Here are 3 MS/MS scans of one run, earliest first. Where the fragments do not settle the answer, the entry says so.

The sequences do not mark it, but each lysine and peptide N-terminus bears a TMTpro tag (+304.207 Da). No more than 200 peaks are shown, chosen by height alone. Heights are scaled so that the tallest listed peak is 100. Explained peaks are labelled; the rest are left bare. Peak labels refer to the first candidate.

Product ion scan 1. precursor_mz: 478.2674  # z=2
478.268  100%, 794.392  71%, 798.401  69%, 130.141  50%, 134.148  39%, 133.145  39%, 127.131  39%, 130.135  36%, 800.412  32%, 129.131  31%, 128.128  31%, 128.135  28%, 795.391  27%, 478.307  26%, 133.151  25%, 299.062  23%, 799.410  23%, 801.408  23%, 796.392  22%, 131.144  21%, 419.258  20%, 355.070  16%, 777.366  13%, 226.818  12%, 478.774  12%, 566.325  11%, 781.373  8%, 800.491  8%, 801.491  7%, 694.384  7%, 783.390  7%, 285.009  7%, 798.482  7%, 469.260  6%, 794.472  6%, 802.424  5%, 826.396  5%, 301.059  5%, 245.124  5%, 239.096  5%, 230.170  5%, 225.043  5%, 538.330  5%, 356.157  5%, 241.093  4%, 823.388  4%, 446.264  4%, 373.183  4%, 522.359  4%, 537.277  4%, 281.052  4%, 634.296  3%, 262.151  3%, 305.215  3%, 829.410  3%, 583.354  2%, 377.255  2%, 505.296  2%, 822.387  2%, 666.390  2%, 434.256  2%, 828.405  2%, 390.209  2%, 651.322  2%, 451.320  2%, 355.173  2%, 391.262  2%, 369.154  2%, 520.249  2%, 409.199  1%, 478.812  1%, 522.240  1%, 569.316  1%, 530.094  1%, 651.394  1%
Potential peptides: unknown

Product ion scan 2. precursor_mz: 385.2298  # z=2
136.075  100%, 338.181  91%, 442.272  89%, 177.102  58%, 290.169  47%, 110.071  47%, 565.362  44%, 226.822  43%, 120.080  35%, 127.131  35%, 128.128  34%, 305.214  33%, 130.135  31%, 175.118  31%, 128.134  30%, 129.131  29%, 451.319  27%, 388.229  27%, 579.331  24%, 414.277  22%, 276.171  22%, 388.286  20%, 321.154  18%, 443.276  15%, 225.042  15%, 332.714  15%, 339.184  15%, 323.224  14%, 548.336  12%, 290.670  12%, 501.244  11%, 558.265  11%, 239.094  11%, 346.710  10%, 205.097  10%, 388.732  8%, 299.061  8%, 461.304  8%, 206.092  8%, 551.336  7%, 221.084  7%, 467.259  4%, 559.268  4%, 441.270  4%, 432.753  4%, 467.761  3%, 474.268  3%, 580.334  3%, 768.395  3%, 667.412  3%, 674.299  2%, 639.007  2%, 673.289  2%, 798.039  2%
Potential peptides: no confident match

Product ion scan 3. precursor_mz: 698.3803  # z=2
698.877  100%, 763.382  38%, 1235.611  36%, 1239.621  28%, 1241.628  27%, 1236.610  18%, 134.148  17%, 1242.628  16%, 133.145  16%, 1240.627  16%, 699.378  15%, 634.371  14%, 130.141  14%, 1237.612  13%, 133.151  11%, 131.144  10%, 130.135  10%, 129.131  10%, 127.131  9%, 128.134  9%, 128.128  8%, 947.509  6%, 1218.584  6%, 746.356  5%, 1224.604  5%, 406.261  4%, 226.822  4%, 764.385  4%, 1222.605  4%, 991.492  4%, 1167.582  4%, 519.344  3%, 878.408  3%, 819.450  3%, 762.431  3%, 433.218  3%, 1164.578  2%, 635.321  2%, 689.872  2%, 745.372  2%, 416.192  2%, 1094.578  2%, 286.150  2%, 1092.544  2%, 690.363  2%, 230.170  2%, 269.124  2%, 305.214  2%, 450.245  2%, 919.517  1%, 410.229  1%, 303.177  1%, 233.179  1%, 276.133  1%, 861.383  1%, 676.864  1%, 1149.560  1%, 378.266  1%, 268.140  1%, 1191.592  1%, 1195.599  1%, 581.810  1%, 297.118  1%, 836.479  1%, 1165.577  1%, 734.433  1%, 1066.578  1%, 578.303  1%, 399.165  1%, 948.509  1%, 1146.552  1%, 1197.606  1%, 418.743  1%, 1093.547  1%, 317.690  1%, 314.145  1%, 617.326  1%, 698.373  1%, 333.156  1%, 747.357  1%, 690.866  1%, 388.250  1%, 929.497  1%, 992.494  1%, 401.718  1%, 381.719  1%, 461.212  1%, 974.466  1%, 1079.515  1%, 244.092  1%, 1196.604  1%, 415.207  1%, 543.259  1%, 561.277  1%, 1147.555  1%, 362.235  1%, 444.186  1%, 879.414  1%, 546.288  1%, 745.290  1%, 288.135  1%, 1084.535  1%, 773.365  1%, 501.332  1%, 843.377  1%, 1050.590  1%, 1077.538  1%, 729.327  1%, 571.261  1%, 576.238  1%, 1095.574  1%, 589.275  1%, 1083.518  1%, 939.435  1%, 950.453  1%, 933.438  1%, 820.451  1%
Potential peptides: no reliable match

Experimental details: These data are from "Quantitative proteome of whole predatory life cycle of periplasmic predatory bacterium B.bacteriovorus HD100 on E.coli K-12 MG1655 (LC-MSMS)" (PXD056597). Species: Bdellovibrio bacteriovorus HD100. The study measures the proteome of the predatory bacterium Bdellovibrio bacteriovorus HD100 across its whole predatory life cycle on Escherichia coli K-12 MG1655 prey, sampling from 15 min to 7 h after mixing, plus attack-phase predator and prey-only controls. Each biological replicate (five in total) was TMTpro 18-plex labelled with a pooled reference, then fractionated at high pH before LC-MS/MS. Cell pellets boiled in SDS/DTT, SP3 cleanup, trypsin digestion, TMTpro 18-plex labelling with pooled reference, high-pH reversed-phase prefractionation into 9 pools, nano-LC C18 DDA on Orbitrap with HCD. Recorded for this sample: strain: HD100 and K-12 MG1655; material: cell pellet; genotype: wild type; medium: Ca/HEPES buffer. Protein cleavage by trypsin. For these measurements the instrument was Orbitrap Fusion Lumos.